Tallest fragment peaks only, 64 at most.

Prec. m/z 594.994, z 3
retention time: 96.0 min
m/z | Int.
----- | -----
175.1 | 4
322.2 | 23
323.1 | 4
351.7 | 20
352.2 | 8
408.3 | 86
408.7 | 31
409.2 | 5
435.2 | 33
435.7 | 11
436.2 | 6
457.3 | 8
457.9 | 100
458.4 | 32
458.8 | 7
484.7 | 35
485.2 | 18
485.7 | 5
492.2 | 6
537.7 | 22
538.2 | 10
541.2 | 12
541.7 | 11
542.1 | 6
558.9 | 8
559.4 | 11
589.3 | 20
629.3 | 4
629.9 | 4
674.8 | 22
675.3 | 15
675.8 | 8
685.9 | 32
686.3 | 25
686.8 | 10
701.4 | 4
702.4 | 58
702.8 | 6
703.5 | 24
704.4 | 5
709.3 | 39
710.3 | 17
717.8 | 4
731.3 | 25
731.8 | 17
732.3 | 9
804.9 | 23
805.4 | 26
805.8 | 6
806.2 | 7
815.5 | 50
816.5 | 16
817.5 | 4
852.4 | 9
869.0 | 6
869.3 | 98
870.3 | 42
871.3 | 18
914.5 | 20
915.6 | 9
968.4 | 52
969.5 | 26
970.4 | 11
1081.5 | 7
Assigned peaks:
457.9 → b6²⁺
869.3 → y6
408.3 → b5²⁺
702.4 → b4
968.4 → y7
815.5 → b5
870.3 → y6 M+1
709.3 → y5
484.7 → y7²⁺
969.5 → y7 M+1
805.4 → b11²⁺
731.3 → b10²⁺
322.2 → y2
674.8 → b9²⁺
537.7 → b7²⁺
351.7 → b4²⁺
914.5 → b6
589.3 → b3
710.3 → y5 M+1
816.5 → b5 M+1
541.2 → y8²⁺
435.7 → y6²⁺
915.6 → b6 M+1
1081.5 → y8
175.1 → y1
Proposed peptide: (tmtpro)-VGQLLVC(cam)NC(cam)IFR, 0.99
Modified residues: a TMTpro tag on the N-terminus, carbamidomethylation on C7 and carbamidomethylation on C9
Theoretical neutral mass: 1781.9605 Da
Matched intensity: 65%
Bond coverage: 8 of 11

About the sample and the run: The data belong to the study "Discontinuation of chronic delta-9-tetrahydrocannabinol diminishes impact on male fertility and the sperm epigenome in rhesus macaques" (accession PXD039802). Biological source: Macaca mulatta. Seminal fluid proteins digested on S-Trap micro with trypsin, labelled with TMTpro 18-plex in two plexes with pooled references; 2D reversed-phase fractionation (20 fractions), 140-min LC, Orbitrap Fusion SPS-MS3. Experimental condition: run type: fraction series; material: seminal fluid; mixed conditions: pre-THC, moderate THC, heavy THC and post-discontinuation samples plus pooled reference. Digestion enzyme: trypsin. Measured on Orbitrap Fusion. MS2 resolution: low (0.5 m/z tolerance).